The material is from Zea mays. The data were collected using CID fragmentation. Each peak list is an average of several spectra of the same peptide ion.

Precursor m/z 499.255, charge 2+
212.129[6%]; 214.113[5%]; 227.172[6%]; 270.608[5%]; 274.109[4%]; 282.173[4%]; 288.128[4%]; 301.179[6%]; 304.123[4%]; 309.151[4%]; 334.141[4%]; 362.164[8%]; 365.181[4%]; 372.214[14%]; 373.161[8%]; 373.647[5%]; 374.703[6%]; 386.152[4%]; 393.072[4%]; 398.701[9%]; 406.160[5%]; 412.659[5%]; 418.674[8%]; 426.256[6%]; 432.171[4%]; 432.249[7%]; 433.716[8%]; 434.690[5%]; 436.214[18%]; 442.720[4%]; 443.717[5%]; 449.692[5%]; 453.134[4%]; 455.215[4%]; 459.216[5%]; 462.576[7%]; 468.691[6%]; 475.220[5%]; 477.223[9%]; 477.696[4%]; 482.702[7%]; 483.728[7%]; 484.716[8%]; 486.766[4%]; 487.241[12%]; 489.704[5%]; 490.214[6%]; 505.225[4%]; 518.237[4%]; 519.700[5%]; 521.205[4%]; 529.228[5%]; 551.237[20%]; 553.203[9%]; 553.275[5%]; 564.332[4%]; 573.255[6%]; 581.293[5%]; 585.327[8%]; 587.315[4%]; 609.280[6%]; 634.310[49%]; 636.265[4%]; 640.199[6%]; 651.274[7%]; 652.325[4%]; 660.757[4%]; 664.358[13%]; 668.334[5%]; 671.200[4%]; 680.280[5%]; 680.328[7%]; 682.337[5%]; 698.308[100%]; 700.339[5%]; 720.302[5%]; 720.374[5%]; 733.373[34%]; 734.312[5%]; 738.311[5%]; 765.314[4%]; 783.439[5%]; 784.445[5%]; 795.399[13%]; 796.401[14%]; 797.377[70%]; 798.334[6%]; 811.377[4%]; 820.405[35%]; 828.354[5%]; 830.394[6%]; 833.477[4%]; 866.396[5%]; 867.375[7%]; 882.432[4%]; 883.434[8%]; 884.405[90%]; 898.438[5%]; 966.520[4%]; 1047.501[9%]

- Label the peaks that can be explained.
  698.308  y6
884.405  y8
797.377  y7
634.310  y6-64
820.405  y8-64
733.373  y7-64
551.237  y5
436.214  y4
372.214  y4-64
487.241  y5-64
362.164  internal VFD
867.375  y8-17
301.179  y3-64
866.396  y8-18
282.173  b3-18
365.181  y3

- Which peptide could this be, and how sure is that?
  LSVFDAAM[+15.9949]K (prob. 99%)

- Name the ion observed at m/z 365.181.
  For m/z 365.181, the assignment is y3: the last 3 residues (AMK), charge 1+.

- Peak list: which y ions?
  y3, y4, y5, y6, y7 and y8.

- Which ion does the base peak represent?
  The signal at m/z 698.308 corresponds to y6, namely the last 6 residues (FDAAMK), charge 1+.